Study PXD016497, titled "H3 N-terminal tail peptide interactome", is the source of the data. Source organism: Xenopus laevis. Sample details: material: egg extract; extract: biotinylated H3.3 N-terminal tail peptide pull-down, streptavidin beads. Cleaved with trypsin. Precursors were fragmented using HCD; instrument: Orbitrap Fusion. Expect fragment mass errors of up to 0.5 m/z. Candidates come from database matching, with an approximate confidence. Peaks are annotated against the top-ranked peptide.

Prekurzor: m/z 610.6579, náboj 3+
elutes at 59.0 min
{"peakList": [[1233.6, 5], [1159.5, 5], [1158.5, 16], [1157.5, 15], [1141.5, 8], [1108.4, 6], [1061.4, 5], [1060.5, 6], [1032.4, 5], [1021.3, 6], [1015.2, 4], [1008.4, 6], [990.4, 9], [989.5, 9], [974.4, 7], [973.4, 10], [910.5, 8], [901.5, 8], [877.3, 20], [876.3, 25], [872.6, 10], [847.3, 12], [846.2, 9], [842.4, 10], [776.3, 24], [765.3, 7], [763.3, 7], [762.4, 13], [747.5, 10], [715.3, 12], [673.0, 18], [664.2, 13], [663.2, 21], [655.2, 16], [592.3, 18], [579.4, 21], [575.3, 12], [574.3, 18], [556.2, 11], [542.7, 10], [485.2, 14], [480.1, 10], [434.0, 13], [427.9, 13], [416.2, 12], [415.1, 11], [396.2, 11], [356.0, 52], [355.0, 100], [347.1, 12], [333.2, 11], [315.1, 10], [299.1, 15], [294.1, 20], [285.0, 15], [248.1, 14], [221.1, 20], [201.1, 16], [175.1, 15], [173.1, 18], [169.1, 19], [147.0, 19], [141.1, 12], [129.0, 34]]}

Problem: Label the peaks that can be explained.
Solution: [(147.0, "y(1) +K"), (248.1, "y(2) +T"), (347.1, "y(3) +V"), (434.0, "y(4) +S"), (663.2, "y(6) +ND"), (762.4, "y(7) +V"), (876.3, "y(8) +N"), (989.5, "y(9) +I"), (1060.5, "y(10) +A"), (1157.5, "y(11) +P"), (579.4, "y(11)++"), (175.1, "b(2) +SS"), (333.2, "b(4) +GT"), (574.3, "b(6) +LQ"), (842.4, "b(17)++"), (129.0, "y(1)-H2O"), (416.2, "y(4)-H2O"), (315.1, "b(4)-H2O"), (556.2, "b(6)-H2O"), (655.2, "b(7)-H2O"), (763.3, "y(7) isotope"), (1061.4, "y(10) isotope")]

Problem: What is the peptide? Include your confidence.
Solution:
1) SSGTLQVPAINVNDSVTK (99%)

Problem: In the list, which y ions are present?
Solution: y1, y2, y3, y4, y6, y7, y8, y9, y10 and y11.

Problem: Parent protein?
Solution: Adenosylhomocysteinase A (ahcy-a, P51893), residues 170 to 187; number of other genes with the same peptide: 1.

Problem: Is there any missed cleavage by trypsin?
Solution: Count: 0.

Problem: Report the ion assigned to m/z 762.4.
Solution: The identity of the m/z 762.4 peak is y(7): the last 7 residues (VNDSVTK), charge 1+.